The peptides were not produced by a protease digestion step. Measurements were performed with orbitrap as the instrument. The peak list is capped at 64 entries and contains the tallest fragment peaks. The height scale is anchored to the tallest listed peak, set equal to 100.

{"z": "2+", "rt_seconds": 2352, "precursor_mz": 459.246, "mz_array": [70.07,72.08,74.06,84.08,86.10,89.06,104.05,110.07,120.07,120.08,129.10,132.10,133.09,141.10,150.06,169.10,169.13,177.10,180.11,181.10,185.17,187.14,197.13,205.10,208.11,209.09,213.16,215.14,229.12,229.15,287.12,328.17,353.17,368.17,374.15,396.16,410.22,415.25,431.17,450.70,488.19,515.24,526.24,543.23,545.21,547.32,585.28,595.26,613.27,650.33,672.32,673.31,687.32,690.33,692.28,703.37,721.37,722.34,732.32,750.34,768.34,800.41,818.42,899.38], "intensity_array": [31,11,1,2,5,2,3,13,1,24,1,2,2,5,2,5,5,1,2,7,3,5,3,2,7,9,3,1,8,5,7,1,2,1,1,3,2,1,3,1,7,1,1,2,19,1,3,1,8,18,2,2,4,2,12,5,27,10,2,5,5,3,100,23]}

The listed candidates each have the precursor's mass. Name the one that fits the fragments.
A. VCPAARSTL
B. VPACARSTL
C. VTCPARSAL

Option B. Matched b and y ions per candidate: 3 for A, 6 for B and 2 for C.

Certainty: 99%
Identified fragments: 70.07 = imm P; 72.08 = imm V; 74.06 = imm T; 86.10 = imm L/I; 132.10 = y(1); 141.10 = internal-PA-CO; 169.10 = internal-PA; 169.13 = a(2); 197.13 = b(2); 215.14 = y(2)-H2O; 547.32 = y(5); 650.33 = y(6); 721.37 = y(7); 800.41 = y(8)-H2O; 818.42 = y(8)
Probably mixed in: QPFGGGSHM (2+), giving 150.06 = y(1); 287.12 = y(2); 374.15 = y(3); 431.17 = y(4); 488.19 = y(5); 545.21 = y(6); 692.28 = y(7); 768.34 = b(8)